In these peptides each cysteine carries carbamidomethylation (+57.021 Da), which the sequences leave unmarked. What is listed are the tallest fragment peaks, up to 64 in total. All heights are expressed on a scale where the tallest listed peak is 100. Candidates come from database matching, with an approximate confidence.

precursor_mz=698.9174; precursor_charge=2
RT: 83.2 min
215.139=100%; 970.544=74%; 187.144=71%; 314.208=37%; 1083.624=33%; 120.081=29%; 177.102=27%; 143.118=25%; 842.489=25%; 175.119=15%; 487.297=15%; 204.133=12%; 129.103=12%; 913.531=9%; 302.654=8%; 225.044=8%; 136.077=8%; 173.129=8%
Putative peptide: TLVIGAGGQLGAALR, confident, 99%
Theoretical neutral mass: 1395.8198 Da | Intensity explained: 73% | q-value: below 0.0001 | Observed mass: 1395.820 Da | Order not fixed by the main ion series: T1-L2, G7-L10, G11-L14
Fragment ions: 175.119 y1+, 487.297 y5+, 842.489 y9+, 913.531 y10+, 970.544 y11+, 1083.624 y12+, 215.139 b2+, 314.208 b3+, 187.144 a2+

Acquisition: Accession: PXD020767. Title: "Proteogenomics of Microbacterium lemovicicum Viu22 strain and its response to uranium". Sample: Microbacterium sp. LEw-1055. The enzyme used for digestion was trypsin. For these measurements the instrument was Q Exactive HF.